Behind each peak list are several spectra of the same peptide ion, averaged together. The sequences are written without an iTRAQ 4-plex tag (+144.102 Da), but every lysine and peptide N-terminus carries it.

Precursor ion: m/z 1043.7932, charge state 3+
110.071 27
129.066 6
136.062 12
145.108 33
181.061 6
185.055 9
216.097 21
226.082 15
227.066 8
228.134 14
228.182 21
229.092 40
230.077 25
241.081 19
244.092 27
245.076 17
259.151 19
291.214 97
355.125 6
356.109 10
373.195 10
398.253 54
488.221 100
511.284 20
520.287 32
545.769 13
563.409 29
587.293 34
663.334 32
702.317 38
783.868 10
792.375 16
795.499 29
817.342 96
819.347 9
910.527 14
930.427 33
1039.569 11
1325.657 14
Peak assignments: 488.221 -> b3, 291.214 -> y1, 817.342 -> b6, 398.253 -> y4 2+, 702.317 -> b5, 587.293 -> b4, 145.108 -> tag ion, 930.427 -> b7, 663.334 -> y9 2+, 520.287 -> y6 2+, 795.499 -> y4, 563.409 -> y2, 244.092 -> internal-NE, 230.077 -> internal-ND, 216.097 -> internal-NE-CO, 511.284 -> y6-H2O 2+, 259.151 -> b1, 245.076 -> internal-ED, 792.375 -> y11 2+, 226.082 -> internal-NE-H2O, 910.527 -> y5, 1325.657 -> y9, 228.134 -> internal-IN, 1039.569 -> y6, 373.195 -> b2, 783.868 -> y11-NH3 2+, 227.066 -> internal-ED-H2O
ID: NNDVDDINEEEDEEGNDEDTMKK
Assignment confidence: secure
Molecular formula: C116[13C]9H197N32[15N]3O56S | Monoisotopic mass: 3128.3577 Da | Backbone bonds with an ion: 14 of 22 | Residues whose order the peaks leave open: N8-D12, G15-D17, T20-M21

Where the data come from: The material is from Plasmodium falciparum. Fragmentation technique: HCD.